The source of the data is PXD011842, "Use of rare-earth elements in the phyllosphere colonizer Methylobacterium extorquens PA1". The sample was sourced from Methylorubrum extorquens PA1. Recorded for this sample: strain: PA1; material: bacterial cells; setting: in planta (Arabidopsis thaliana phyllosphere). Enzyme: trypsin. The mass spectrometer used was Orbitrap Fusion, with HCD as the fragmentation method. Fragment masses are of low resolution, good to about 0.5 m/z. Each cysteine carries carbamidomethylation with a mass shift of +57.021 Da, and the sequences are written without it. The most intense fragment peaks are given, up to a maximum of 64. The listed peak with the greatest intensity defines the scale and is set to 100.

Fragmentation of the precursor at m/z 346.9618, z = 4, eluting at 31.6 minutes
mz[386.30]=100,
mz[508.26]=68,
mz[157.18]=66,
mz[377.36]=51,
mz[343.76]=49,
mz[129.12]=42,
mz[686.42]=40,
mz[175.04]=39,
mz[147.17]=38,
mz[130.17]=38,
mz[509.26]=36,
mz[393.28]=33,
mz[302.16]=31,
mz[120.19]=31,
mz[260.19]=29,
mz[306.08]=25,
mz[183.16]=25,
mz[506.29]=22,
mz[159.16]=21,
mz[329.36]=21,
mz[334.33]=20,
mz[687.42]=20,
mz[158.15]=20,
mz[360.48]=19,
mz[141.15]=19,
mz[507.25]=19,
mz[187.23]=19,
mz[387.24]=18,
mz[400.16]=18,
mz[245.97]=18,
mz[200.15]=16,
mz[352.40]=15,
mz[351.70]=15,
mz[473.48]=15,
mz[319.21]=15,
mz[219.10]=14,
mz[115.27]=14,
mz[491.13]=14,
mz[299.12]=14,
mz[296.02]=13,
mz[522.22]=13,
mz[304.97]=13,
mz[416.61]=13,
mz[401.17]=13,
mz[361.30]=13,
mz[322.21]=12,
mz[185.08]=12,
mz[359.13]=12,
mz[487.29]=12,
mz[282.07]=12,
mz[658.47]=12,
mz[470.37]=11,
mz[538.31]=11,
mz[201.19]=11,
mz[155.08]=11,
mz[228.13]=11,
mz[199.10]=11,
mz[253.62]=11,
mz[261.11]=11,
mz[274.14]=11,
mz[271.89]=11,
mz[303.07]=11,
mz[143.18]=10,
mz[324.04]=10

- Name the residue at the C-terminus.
  K = lysine.

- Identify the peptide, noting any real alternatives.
  #1 TRKGGGEIVNLLK: 98%

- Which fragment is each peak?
  - 129.12: y1-H2O
- 147.17: y1
- 260.19: y2
- 343.76: b7^2+
- 386.30: b3
- 387.24: b3 iso1
- 487.29: y4
- 686.42: b7
- 687.42: b7 iso1